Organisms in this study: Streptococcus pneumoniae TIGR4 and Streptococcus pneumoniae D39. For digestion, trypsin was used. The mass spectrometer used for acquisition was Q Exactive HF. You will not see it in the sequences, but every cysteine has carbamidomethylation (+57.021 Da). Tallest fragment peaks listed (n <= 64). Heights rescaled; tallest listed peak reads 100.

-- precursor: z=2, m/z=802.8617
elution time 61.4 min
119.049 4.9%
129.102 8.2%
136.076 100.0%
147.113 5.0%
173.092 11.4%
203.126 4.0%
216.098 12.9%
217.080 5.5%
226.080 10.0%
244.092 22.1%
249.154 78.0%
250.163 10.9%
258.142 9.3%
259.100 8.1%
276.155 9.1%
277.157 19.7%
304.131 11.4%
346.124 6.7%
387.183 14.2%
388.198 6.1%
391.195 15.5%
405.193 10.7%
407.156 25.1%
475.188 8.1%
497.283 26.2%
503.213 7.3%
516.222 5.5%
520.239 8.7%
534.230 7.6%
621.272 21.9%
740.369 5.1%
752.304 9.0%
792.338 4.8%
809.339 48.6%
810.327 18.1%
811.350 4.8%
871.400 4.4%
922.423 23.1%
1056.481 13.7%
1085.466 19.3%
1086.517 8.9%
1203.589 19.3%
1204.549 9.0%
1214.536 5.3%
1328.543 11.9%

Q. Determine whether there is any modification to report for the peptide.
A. No modifications to list.

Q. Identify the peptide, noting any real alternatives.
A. YINEYLGMSEEEK
Confidence: confident, 99%
Next best: nothing close

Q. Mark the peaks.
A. 129.10 = y1-H2O, 136.08 = Y immonium, 147.11 = y1, 216.10 = internal NE-CO, 217.08 = internal SE, 226.08 = internal NE-H2O, 244.09 = internal NE, 258.14 = y2-H2O, 276.16 = y2, 277.16 = b2, 346.12 = internal SEE, 387.18 = y3-H2O, 391.20 = b3, 405.19 = y3, 407.16 = internal NEY, 503.21 = b4-NH3, 516.22 = y4-H2O, 520.24 = b4, 534.23 = y4, 621.27 = y5, 752.30 = y6, 809.34 = y7, 922.42 = y8, 1085.47 = y9, 1214.54 = y10, 1328.54 = y11

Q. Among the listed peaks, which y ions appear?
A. y1, y2, y3, y4, y5, y6, y7, y8, y9, y10 and y11.

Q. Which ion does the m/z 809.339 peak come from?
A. The annotation at m/z 809.339 is y7, which stands for the last 7 residues (GMSEEEK), charge 1+.

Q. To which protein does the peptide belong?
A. Glutamate--tRNA ligase (gltX, Q04IA3, Streptococcus pneumoniae), residues 128 to 140.

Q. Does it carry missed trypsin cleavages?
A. No missed sites.